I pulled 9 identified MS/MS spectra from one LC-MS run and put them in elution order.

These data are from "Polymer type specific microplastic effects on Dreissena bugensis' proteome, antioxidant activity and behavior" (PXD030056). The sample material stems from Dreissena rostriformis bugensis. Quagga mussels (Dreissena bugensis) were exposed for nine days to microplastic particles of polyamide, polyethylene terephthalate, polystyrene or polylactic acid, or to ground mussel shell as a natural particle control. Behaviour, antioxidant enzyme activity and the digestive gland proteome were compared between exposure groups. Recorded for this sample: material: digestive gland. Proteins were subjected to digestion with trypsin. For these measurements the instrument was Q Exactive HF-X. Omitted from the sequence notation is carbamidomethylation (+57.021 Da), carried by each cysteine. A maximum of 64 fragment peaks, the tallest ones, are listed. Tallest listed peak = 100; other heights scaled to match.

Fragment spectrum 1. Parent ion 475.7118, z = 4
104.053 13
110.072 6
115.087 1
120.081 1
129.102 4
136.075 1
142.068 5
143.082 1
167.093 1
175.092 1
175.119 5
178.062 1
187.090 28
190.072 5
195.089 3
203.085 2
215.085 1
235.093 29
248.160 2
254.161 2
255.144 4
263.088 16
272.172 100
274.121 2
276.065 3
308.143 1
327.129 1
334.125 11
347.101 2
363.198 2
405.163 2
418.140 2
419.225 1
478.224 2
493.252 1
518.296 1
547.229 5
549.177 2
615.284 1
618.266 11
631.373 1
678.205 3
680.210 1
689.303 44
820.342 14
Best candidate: GHAAGVHCFSFNHDSTR, probability 90%
Labelled peaks:
104.053 13 unassigned
110.072 6 imm H
115.087 1 unassigned
120.081 1 imm F
129.102 4 unassigned
136.075 1 unassigned
142.068 5 unassigned
143.082 1 unassigned
167.093 1 a(2)
175.092 1 unassigned
175.119 5 y(1)
178.062 1 unassigned
187.090 28 unassigned
190.072 5 unassigned
195.089 3 b(2)
203.085 2 unassigned
215.085 1 unassigned
235.093 29 unassigned
248.160 2 unassigned
254.161 2 unassigned
255.144 4 unassigned
263.088 16 unassigned
272.172 100 unassigned
274.121 2 unassigned
276.065 3 unassigned
308.143 1 y(5)++
327.129 1 unassigned
334.125 11 unassigned
347.101 2 unassigned
363.198 2 y(3)
405.163 2 unassigned
418.140 2 unassigned
419.225 1 unassigned
478.224 2 y(4)
493.252 1 b(6)
518.296 1 unassigned
547.229 5 unassigned
549.177 2 unassigned
615.284 1 y(5)
618.266 11 unassigned
631.373 1 unassigned
678.205 3 unassigned
680.210 1 unassigned
689.303 44 unassigned
820.342 14 unassigned

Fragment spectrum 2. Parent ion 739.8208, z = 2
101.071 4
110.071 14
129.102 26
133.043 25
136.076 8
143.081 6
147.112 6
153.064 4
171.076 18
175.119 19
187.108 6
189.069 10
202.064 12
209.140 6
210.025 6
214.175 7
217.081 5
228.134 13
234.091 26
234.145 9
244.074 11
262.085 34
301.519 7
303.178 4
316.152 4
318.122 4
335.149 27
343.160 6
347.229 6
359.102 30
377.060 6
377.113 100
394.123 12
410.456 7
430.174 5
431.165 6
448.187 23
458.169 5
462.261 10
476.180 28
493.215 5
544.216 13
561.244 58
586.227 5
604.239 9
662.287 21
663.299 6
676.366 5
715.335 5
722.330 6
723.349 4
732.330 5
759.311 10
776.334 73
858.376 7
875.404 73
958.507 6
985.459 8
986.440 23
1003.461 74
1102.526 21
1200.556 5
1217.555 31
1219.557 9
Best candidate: CTDVQVNTPECR, probability 99%
Labelled peaks:
101.071 4 imm Q
110.071 14 unassigned
129.102 26 unassigned
133.043 25 a(1)
136.076 8 unassigned
143.081 6 unassigned
147.112 6 unassigned
153.064 4 unassigned
171.076 18 unassigned
175.119 19 y(1)
187.108 6 unassigned
189.069 10 unassigned
202.064 12 unassigned
209.140 6 unassigned
210.025 6 unassigned
214.175 7 unassigned
217.081 5 int TD
228.134 13 int VQ
234.091 26 a(2)
234.145 9 unassigned
244.074 11 b(2)-H2O
262.085 34 b(2)
301.519 7 unassigned
303.178 4 unassigned
316.152 4 int TDV
318.122 4 y(2)-NH3
335.149 27 y(2)
343.160 6 int DVQ
347.229 6 unassigned
359.102 30 b(3)-H2O
377.060 6 unassigned
377.113 100 b(3)
394.123 12 unassigned
410.456 7 unassigned
430.174 5 unassigned
431.165 6 unassigned
448.187 23 a(4)
458.169 5 b(4)-H2O
462.261 10 unassigned
476.180 28 b(4)
493.215 5 unassigned
544.216 13 y(4)-NH3
561.244 58 y(4)
586.227 5 b(5)-H2O
604.239 9 b(5)
662.287 21 y(5)
663.299 6 unassigned
676.366 5 unassigned
715.335 5 unassigned
722.330 6 unassigned
723.349 4 unassigned
732.330 5 unassigned
759.311 10 y(6)-NH3
776.334 73 y(6)
858.376 7 y(7)-NH3
875.404 73 y(7)
958.507 6 unassigned
985.459 8 y(8)-H2O
986.440 23 y(8)-NH3
1003.461 74 y(8)
1102.526 21 y(9)
1200.556 5 unassigned
1217.555 31 y(10)
1219.557 9 unassigned

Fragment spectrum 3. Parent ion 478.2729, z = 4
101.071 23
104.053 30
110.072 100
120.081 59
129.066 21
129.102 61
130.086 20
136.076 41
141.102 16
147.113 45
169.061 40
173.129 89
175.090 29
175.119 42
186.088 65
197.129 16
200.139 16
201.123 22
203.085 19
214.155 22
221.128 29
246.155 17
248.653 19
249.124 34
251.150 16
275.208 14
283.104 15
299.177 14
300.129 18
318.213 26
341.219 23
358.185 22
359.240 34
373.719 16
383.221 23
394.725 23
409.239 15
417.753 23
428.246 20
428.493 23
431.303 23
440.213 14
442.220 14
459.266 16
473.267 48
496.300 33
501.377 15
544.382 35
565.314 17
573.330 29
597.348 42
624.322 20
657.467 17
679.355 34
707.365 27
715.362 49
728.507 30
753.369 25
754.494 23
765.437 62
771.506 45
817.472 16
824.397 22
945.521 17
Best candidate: SIHIRPLEAQPATHLAR, probability 90%
Labelled peaks:
101.071 23 imm Q
104.053 30 unassigned
110.072 100 imm H
120.081 59 unassigned
129.066 21 unassigned
129.102 61 unassigned
130.086 20 unassigned
136.076 41 unassigned
141.102 16 unassigned
147.113 45 unassigned
169.061 40 unassigned
173.129 89 a(2)
175.090 29 unassigned
175.119 42 y(1)
186.088 65 unassigned
197.129 16 unassigned
200.139 16 unassigned
201.123 22 b(2)
203.085 19 unassigned
214.155 22 unassigned
221.128 29 unassigned
246.155 17 y(2)
248.653 19 y(4)++
249.124 34 unassigned
251.150 16 unassigned
275.208 14 unassigned
283.104 15 unassigned
299.177 14 y(5)++
300.129 18 unassigned
318.213 26 unassigned
341.219 23 unassigned
358.185 22 unassigned
359.240 34 y(3)
373.719 16 unassigned
383.221 23 y(7)++
394.725 23 unassigned
409.239 15 unassigned
417.753 23 unassigned
428.246 20 y(15)++++
428.493 23 y(15)++++ M+1
431.303 23 unassigned
440.213 14 unassigned
442.220 14 unassigned
459.266 16 unassigned
473.267 48 unassigned
496.300 33 y(4)
501.377 15 unassigned
544.382 35 unassigned
565.314 17 unassigned
573.330 29 b(10)++
597.348 42 y(5)
624.322 20 unassigned
657.467 17 unassigned
679.355 34 unassigned
707.365 27 unassigned
715.362 49 unassigned
728.507 30 unassigned
753.369 25 unassigned
754.494 23 unassigned
765.437 62 y(7)
771.506 45 unassigned
817.472 16 unassigned
824.397 22 unassigned
945.521 17 unassigned

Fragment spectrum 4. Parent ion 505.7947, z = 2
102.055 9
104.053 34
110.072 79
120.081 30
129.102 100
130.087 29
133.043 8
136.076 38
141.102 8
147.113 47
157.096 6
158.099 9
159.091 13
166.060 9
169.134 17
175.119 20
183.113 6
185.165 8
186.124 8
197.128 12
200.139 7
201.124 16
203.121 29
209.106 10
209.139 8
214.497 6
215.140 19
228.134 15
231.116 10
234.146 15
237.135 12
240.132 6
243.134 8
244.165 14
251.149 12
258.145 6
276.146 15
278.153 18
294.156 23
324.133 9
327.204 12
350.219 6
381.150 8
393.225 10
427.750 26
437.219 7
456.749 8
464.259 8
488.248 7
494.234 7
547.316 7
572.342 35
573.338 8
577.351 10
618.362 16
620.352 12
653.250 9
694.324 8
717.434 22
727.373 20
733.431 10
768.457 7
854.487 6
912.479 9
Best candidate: GVHVLNLMK, probability 99%
Labelled peaks:
102.055 9 unassigned
104.053 34 imm M
110.072 79 imm H
120.081 30 unassigned
129.102 100 a(2)
130.087 29 y(1)-NH3
133.043 8 unassigned
136.076 38 unassigned
141.102 8 unassigned
147.113 47 y(1)
157.096 6 b(2)
158.099 9 unassigned
159.091 13 unassigned
166.060 9 unassigned
169.134 17 unassigned
175.119 20 unassigned
183.113 6 unassigned
185.165 8 unassigned
186.124 8 unassigned
197.128 12 unassigned
200.139 7 int LN-CO
201.124 16 unassigned
203.121 29 unassigned
209.106 10 unassigned
209.139 8 int VH-CO
214.497 6 unassigned
215.140 19 unassigned
228.134 15 int LN
231.116 10 unassigned
234.146 15 unassigned
237.135 12 int VH
240.132 6 unassigned
243.134 8 unassigned
244.165 14 unassigned
251.149 12 unassigned
258.145 6 unassigned
276.146 15 b(3)-H2O
278.153 18 y(2)
294.156 23 b(3)
324.133 9 unassigned
327.204 12 int VLN
350.219 6 int HVL
381.150 8 unassigned
393.225 10 b(4)
427.750 26 y(7)++
437.219 7 unassigned
456.749 8 unassigned
464.259 8 int HVLN
488.248 7 unassigned
494.234 7 unassigned
547.316 7 unassigned
572.342 35 unassigned
573.338 8 unassigned
577.351 10 unassigned
618.362 16 y(5)
620.352 12 b(6)
653.250 9 unassigned
694.324 8 unassigned
717.434 22 y(6)
727.373 20 unassigned
733.431 10 b(7)
768.457 7 unassigned
854.487 6 y(7)
912.479 9 unassigned

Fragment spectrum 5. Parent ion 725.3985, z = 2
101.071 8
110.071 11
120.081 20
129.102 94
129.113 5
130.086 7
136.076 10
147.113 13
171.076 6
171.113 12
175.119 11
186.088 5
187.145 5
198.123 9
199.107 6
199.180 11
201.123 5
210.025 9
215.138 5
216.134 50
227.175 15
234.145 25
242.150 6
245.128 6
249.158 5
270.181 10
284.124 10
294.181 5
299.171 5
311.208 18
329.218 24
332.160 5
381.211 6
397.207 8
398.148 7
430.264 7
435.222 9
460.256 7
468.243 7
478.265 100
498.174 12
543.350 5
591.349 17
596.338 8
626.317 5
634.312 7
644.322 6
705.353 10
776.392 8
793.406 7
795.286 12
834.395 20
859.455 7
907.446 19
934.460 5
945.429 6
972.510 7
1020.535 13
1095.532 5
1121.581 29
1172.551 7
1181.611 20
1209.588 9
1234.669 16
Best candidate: SKITLNSDIPFSK, probability 99%
Labelled peaks:
101.071 8 unassigned
110.071 11 unassigned
120.081 20 imm F
129.102 94 y(1)-H2O
129.113 5 unassigned
130.086 7 y(1)-NH3
136.076 10 unassigned
147.113 13 y(1)
171.076 6 unassigned
171.113 12 unassigned
175.119 11 unassigned
186.088 5 unassigned
187.145 5 int IT-CO
198.123 9 b(2)-H2O
199.107 6 b(2)-NH3
199.180 11 unassigned
201.123 5 unassigned
210.025 9 unassigned
215.138 5 int IT
216.134 50 b(2)
227.175 15 unassigned
234.145 25 y(2)
242.150 6 unassigned
245.128 6 int PF
249.158 5 unassigned
270.181 10 unassigned
284.124 10 unassigned
294.181 5 unassigned
299.171 5 unassigned
311.208 18 b(3)-H2O
329.218 24 b(3)
332.160 5 int PFS
381.211 6 y(3)
397.207 8 y(7)++
398.148 7 unassigned
430.264 7 b(4)
435.222 9 unassigned
460.256 7 y(4)-H2O
468.243 7 unassigned
478.265 100 y(4)
498.174 12 unassigned
543.350 5 b(5)
591.349 17 y(5)
596.338 8 unassigned
626.317 5 unassigned
634.312 7 unassigned
644.322 6 unassigned
705.353 10 unassigned
776.392 8 unassigned
793.406 7 y(7)
795.286 12 unassigned
834.395 20 unassigned
859.455 7 b(8)
907.446 19 y(8)
934.460 5 unassigned
945.429 6 unassigned
972.510 7 unassigned
1020.535 13 y(9)
1095.532 5 unassigned
1121.581 29 y(10)
1172.551 7 unassigned
1181.611 20 unassigned
1209.588 9 unassigned
1234.669 16 y(11)

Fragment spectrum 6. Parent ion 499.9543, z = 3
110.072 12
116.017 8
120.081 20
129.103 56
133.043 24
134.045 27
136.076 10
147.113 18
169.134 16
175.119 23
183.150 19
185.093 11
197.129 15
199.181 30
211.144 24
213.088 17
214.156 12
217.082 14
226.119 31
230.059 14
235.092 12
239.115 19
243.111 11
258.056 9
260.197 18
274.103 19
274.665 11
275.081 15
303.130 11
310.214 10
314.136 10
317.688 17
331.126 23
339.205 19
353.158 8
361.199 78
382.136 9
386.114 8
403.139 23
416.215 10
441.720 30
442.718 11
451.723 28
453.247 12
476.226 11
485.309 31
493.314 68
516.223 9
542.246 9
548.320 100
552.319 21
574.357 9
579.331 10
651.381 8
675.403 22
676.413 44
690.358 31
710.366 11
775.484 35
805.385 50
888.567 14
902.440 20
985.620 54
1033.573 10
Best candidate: LITHNMLTSNIIK, probability 90%
Labelled peaks:
110.072 12 imm H
116.017 8 unassigned
120.081 20 unassigned
129.103 56 y(1)-H2O
133.043 24 unassigned
134.045 27 unassigned
136.076 10 unassigned
147.113 18 y(1)
169.134 16 unassigned
175.119 23 unassigned
183.150 19 unassigned
185.093 11 unassigned
197.129 15 unassigned
199.181 30 a(2)
211.144 24 unassigned
213.088 17 unassigned
214.156 12 unassigned
217.082 14 unassigned
226.119 31 unassigned
230.059 14 unassigned
235.092 12 unassigned
239.115 19 unassigned
243.111 11 unassigned
258.056 9 unassigned
260.197 18 y(2)
274.103 19 unassigned
274.665 11 unassigned
275.081 15 unassigned
303.130 11 unassigned
310.214 10 b(3)-H2O
314.136 10 unassigned
317.688 17 unassigned
331.126 23 unassigned
339.205 19 unassigned
353.158 8 unassigned
361.199 78 unassigned
382.136 9 unassigned
386.114 8 unassigned
403.139 23 unassigned
416.215 10 unassigned
441.720 30 unassigned
442.718 11 unassigned
451.723 28 unassigned
453.247 12 unassigned
476.226 11 unassigned
485.309 31 unassigned
493.314 68 unassigned
516.223 9 unassigned
542.246 9 unassigned
548.320 100 unassigned
552.319 21 unassigned
574.357 9 y(5)
579.331 10 b(5)
651.381 8 unassigned
675.403 22 y(6)
676.413 44 unassigned
690.358 31 unassigned
710.366 11 b(6)
775.484 35 unassigned
805.385 50 unassigned
888.567 14 unassigned
902.440 20 unassigned
985.620 54 unassigned
1033.573 10 y(9)

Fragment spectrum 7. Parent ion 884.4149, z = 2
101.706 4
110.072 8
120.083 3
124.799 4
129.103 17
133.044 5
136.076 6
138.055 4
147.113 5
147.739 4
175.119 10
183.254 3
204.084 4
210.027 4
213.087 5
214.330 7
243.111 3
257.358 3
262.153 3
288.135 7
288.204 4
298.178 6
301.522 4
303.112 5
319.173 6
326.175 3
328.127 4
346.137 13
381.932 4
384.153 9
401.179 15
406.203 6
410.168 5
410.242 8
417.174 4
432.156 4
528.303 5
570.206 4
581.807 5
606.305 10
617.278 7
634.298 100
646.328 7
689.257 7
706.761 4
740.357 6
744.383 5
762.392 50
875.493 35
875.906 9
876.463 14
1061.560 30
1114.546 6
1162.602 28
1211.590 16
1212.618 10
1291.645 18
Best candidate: SSNGMETWIKPMSGSR, probability 99%
Labelled peaks:
101.706 4 unassigned
110.072 8 unassigned
120.083 3 unassigned
124.799 4 unassigned
129.103 17 unassigned
133.044 5 unassigned
136.076 6 unassigned
138.055 4 unassigned
147.113 5 unassigned
147.739 4 unassigned
175.119 10 y(1)
183.254 3 unassigned
204.084 4 unassigned
210.027 4 unassigned
213.087 5 unassigned
214.330 7 unassigned
243.111 3 unassigned
257.358 3 unassigned
262.153 3 y(2)
288.135 7 int TW
288.204 4 unassigned
298.178 6 unassigned
301.522 4 unassigned
303.112 5 int NGM
319.173 6 y(3)
326.175 3 unassigned
328.127 4 b(4)-H2O
346.137 13 b(4)
381.932 4 unassigned
384.153 9 unassigned
401.179 15 unassigned
406.203 6 y(4)
410.168 5 unassigned
410.242 8 unassigned
417.174 4 int ETW
432.156 4 int NGME
528.303 5 unassigned
570.206 4 unassigned
581.807 5 y(10)++
606.305 10 unassigned
617.278 7 y(6)-NH3
634.298 100 y(6)
646.328 7 y(11)++
689.257 7 b(7)-H2O
706.761 4 unassigned
740.357 6 y(13)++
744.383 5 y(7)-H2O
762.392 50 y(7)
875.493 35 unassigned
875.906 9 parent-NH3++
876.463 14 unassigned
1061.560 30 y(9)
1114.546 6 unassigned
1162.602 28 y(10)
1211.590 16 unassigned
1212.618 10 unassigned
1291.645 18 y(11)

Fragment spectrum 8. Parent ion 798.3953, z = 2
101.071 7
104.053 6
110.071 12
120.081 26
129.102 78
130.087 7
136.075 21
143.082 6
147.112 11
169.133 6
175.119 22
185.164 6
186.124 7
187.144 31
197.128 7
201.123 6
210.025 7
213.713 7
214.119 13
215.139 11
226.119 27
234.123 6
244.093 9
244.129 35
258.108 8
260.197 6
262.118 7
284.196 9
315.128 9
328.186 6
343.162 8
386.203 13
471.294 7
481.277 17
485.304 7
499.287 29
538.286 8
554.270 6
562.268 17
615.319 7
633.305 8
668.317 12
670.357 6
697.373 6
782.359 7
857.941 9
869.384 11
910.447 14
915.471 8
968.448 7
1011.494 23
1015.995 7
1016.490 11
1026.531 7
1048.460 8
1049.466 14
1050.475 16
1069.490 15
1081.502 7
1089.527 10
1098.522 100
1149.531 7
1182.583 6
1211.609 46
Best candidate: VNEALTVSEDYVEK, probability 90%
Labelled peaks:
101.071 7 unassigned
104.053 6 unassigned
110.071 12 unassigned
120.081 26 unassigned
129.102 78 y(1)-H2O
130.087 7 y(1)-NH3
136.075 21 imm Y
143.082 6 unassigned
147.112 11 y(1)
169.133 6 unassigned
175.119 22 unassigned
185.164 6 unassigned
186.124 7 a(2)
187.144 31 unassigned
197.128 7 unassigned
201.123 6 unassigned
210.025 7 unassigned
213.713 7 unassigned
214.119 13 b(2)
215.139 11 unassigned
226.119 27 unassigned
234.123 6 unassigned
244.093 9 unassigned
244.129 35 unassigned
258.108 8 unassigned
260.197 6 unassigned
262.118 7 unassigned
284.196 9 unassigned
315.128 9 unassigned
328.186 6 unassigned
343.162 8 b(3)
386.203 13 unassigned
471.294 7 unassigned
481.277 17 unassigned
485.304 7 unassigned
499.287 29 unassigned
538.286 8 y(4)
554.270 6 unassigned
562.268 17 unassigned
615.319 7 unassigned
633.305 8 unassigned
668.317 12 unassigned
670.357 6 unassigned
697.373 6 unassigned
782.359 7 y(6)
857.941 9 unassigned
869.384 11 y(7)
910.447 14 unassigned
915.471 8 unassigned
968.448 7 y(8)
1011.494 23 unassigned
1015.995 7 unassigned
1016.490 11 unassigned
1026.531 7 unassigned
1048.460 8 unassigned
1049.466 14 unassigned
1050.475 16 unassigned
1069.490 15 y(9)
1081.502 7 unassigned
1089.527 10 unassigned
1098.522 100 unassigned
1149.531 7 unassigned
1182.583 6 y(10)
1211.609 46 unassigned

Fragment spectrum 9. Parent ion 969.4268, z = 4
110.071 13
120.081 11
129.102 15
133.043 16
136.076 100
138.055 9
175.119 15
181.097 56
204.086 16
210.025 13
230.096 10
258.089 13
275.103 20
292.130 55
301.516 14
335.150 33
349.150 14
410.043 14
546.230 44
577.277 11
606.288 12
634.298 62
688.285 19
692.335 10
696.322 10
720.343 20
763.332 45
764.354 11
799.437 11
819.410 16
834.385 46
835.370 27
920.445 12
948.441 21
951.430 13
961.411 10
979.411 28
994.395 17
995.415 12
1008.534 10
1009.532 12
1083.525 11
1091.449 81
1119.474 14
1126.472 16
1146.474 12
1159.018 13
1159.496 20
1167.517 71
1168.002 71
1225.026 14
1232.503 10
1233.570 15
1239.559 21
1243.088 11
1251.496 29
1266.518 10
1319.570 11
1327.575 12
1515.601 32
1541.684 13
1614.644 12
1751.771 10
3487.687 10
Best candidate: YQGFSCHVFLSTNPGNSNLHVTYCPCAEGLECR, probability 99%
Labelled peaks:
110.071 13 imm H
120.081 11 imm F
129.102 15 unassigned
133.043 16 imm C(cam)
136.076 100 imm Y
138.055 9 unassigned
175.119 15 y(1)
181.097 56 unassigned
204.086 16 unassigned
210.025 13 unassigned
230.096 10 int CP-CO
258.089 13 int CP
275.103 20 b(2)-NH3
292.130 55 b(2)
301.516 14 unassigned
335.150 33 y(2)
349.150 14 b(3)
410.043 14 unassigned
546.230 44 y(9)++
577.277 11 y(4)
606.288 12 unassigned
634.298 62 y(5)
688.285 19 unassigned
692.335 10 unassigned
696.322 10 unassigned
720.343 20 unassigned
763.332 45 y(6)
764.354 11 unassigned
799.437 11 unassigned
819.410 16 unassigned
834.385 46 y(7)
835.370 27 unassigned
920.445 12 unassigned
948.441 21 unassigned
951.430 13 unassigned
961.411 10 b(8)-H2O
979.411 28 b(8)
994.395 17 y(8)
995.415 12 unassigned
1008.534 10 unassigned
1009.532 12 unassigned
1083.525 11 unassigned
1091.449 81 y(9)
1119.474 14 unassigned
1126.472 16 b(9)
1146.474 12 unassigned
1159.018 13 unassigned
1159.496 20 unassigned
1167.517 71 y(20)++
1168.002 71 unassigned
1225.026 14 unassigned
1232.503 10 unassigned
1233.570 15 unassigned
1239.559 21 b(10)
1243.088 11 unassigned
1251.496 29 y(10)
1266.518 10 y(22)-NH3++
1319.570 11 unassigned
1327.575 12 unassigned
1515.601 32 y(12)
1541.684 13 b(13)
1614.644 12 y(13)
1751.771 10 unassigned
3487.687 10 unassigned